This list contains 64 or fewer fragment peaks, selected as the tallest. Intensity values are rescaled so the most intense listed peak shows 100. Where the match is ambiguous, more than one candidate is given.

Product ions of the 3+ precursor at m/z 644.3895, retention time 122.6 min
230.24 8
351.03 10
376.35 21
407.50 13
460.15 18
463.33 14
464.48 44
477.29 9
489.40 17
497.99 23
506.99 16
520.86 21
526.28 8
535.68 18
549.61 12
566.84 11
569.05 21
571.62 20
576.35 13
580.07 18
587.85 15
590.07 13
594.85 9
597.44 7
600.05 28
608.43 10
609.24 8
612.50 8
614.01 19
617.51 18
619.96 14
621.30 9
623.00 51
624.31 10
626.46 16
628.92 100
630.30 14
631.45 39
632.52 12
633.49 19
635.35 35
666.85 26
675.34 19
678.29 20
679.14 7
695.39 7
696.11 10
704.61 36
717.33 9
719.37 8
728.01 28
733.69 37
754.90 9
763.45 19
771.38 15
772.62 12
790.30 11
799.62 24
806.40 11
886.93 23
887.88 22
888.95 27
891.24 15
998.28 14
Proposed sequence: (tmt)-K(tmt)ILNITDVVAAC(cam)R
Conf.: 0.99
Elemental formula: C79[13C]8H153N21[15N]2O23S | Precursor error: +1.4 ppm | Explained intensity: 28% | Protein match: Nipped-B-like protein (NIPBL, Q6KC79) | Taxon: Homo sapiens | Observed mass: 1930.147 Da | Stretches of unproven order: K1-I2, A11-R13
Ion assignments: 351.03 (b2++), 407.50 (b3++), 460.15 (y4-NH3), 464.48 (b4++), 477.29 (y4), 520.86 (b5++), 571.62 (b6++), 576.35 (y5), 628.92 (b7++), 675.34 (y6), 728.01 (b9++), 763.45 (b10++), 790.30 (y7), 891.24 (y8)

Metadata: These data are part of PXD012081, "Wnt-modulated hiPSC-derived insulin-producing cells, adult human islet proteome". Taxon: Homo sapiens. Proteins were subjected to digestion with trypsin. Precursors were fragmented using CID; instrument: Orbitrap Fusion. MS2 resolution: low (0.5 m/z tolerance).